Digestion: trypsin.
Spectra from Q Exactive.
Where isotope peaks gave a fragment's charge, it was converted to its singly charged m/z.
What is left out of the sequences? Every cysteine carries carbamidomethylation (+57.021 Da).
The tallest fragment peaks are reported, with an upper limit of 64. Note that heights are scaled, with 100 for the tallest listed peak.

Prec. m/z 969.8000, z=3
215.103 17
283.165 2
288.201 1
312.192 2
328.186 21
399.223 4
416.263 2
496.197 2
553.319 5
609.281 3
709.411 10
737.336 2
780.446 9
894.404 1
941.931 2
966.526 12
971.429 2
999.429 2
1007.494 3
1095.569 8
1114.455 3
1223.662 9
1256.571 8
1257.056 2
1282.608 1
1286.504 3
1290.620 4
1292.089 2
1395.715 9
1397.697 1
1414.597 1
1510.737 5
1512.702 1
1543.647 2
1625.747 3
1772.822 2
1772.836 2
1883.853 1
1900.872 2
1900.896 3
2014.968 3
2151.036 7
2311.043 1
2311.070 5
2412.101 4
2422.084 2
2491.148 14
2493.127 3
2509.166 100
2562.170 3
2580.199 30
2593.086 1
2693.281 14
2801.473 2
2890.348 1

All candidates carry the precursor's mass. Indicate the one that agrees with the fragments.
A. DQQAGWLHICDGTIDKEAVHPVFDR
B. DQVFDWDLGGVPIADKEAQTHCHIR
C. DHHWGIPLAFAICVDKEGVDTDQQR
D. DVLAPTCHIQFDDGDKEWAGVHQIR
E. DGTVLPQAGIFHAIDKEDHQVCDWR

Choice D (DVLAPTCHIQFDDGDKEWAGVHQIR). In terms of matched b and y ions, the counts are 0 for A, 1 for B, 0 for C, 27 for D and 0 for E.

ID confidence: secure, 99%
Fragment matches:
b(2) 215.103
y(2) 288.201
b(3) 328.186
b(4) 399.223
y(3) 416.263
int PTCH 496.197
y(4) 553.319
int PTCHI 609.281
y(6) 709.411
int PTCHIQ 737.336
y(7) 780.446
b(8) 894.404
y(8) 966.526
b(17)++ 971.429
b(9) 1007.494
y(9) 1095.569
y(10) 1223.662
b(11) 1282.608
y(22)++ 1290.620
y(12) 1395.715
y(13) 1510.737
y(14) 1625.747
y(15) 1772.836
y(16)-NH3 1883.853
y(16) 1900.896
y(18) 2151.036
y(19) 2311.070
y(20) 2412.101
y(21)-H2O 2491.148
y(21) 2509.166
y(22)-H2O 2562.170
y(22) 2580.199
y(23) 2693.281